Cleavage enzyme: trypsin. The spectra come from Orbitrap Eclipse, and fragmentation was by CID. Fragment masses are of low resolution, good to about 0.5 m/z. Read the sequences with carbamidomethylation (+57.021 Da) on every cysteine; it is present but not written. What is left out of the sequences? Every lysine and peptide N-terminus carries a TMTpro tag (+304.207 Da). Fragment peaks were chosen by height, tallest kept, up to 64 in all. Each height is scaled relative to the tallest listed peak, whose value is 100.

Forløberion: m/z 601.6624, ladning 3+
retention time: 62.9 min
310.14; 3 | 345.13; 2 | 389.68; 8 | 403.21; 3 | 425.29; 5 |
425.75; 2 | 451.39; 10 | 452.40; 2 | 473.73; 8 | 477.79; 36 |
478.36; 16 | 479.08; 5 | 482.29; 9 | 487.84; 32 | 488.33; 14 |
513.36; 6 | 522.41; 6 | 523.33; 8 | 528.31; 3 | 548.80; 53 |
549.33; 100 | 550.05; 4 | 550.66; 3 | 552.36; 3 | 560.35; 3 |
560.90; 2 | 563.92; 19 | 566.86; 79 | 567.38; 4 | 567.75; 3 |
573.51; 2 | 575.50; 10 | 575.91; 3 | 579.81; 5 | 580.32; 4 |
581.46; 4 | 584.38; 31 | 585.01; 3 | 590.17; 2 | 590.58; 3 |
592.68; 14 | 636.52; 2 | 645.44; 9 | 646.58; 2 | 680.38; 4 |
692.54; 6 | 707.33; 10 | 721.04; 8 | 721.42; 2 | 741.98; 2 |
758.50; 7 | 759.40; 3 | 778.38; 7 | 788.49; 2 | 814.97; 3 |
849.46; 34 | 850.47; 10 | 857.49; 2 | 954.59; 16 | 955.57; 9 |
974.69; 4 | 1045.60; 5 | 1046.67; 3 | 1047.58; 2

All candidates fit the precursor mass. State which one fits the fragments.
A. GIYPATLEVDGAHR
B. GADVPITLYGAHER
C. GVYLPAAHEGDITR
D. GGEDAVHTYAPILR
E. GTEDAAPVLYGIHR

(E)

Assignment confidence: 0.99
Fragment matches: y3 425.29, y4 482.29, y5 645.44, y6 758.50, y7 857.49, y8 954.59, y8(2+) 477.79, y9(2+) 513.36, y10(2+) 548.80, y13(2+) 721.42, b4 707.33, b5 778.38, b5(2+) 389.68, b6 849.46, b7(2+) 473.73, b8 1045.60, b8(2+) 523.33, b9(2+) 579.81, b13(2+) 814.97, y5 isotope 646.58, y6 isotope 759.40, b6 isotope 850.47, y8 isotope 955.57, b8 isotope 1046.67